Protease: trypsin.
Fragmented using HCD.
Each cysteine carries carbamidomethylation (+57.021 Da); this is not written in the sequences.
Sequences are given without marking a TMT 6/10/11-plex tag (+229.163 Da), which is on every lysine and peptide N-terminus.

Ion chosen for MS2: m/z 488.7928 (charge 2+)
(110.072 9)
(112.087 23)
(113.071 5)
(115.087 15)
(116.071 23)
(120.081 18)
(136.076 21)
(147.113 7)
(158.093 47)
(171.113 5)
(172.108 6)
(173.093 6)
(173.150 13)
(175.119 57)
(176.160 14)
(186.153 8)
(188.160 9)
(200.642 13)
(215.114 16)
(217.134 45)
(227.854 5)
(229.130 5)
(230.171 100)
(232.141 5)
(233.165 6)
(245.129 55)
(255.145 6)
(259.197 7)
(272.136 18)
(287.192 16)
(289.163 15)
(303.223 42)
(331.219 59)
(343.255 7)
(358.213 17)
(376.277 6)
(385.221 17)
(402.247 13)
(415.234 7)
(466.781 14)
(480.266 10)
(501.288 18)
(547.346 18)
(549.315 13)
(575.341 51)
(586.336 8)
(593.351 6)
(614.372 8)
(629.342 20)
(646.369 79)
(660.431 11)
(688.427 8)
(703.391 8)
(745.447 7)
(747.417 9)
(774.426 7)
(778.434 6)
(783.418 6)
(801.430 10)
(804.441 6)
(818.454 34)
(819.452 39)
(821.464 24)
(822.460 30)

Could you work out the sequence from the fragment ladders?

Precursor: m/z 488.7928; charge: 2+; neutral mass: 975.571 Da.

y ions in order from the C-terminus, measured from water plus a proton (19.018):
y1 175.119: +156.101 = R
y2 232.141: +57.022 = G
y3 289.163: +57.022 = G
y4 402.247: +113.084 = L/I
y5 549.315: +147.068 = F
y6 646.369: +97.054 = P
Spacing between the final y ion and MH+: 330.21 = T with the terminal +229.16

b series, read from the N-terminus, beginning at a proton (1.007):
b1 331.219: +330.212 = T with the terminal +229.16
b3 575.341: +244.122 = maybe F + P, or L/I + M; order not shown
b4 688.427: +113.086 = L/I
b5 745.447: +57.020 = G
MH+ less water exceeds the last b ion by 213.12, corresponding to maybe G + R, or N + V; order not shown

TPFLGGR matches; calculated mass 975.570 Da. These steps cannot tell L from I.

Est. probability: 0.99
Peaks accounted for: 112.09: imm. R-17; 120.08: imm. F; 158.09: y1-17; 171.11: int. LG; 175.12: y1; 215.11: y2-17; 217.13: int. PF-28; 230.17: cleaved tag; 232.14: y2; 245.13: int. PF; 272.14: y3-17; 289.16: y3; 303.22: a1; 331.22: b1; 358.21: int. PFL; 385.22: y4-17; 402.25: y4; 415.23: int. PFLG; 547.35: a3; 549.32: y5; 575.34: b3; 629.34: y6-17; 646.37: y6; 660.43: a4; 688.43: b4; 745.45: b5